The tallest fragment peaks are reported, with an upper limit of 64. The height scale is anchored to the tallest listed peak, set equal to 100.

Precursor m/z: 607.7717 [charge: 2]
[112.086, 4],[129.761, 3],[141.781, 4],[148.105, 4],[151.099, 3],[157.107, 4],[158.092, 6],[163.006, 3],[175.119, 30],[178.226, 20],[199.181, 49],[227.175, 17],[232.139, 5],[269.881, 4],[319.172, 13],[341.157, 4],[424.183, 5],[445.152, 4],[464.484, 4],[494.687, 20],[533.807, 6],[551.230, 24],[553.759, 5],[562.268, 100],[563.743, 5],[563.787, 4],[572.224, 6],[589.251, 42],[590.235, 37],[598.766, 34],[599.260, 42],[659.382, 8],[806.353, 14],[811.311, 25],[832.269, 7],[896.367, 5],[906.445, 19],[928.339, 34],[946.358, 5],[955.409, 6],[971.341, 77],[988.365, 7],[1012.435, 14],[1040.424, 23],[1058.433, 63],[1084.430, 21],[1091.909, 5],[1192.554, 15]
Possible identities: unassigned

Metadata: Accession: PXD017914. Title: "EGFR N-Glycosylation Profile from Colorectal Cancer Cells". The sample was sourced from Homo sapiens. Sample conditions: material: EGFR immunoprecipitate from colorectal cancer cells (in-gel digest); extract: EGFR immunoprecipitation, ~170 kDa gel band. Proteolysis: trypsin. Instrument used: Orbitrap Fusion. Fragmentation used: HCD.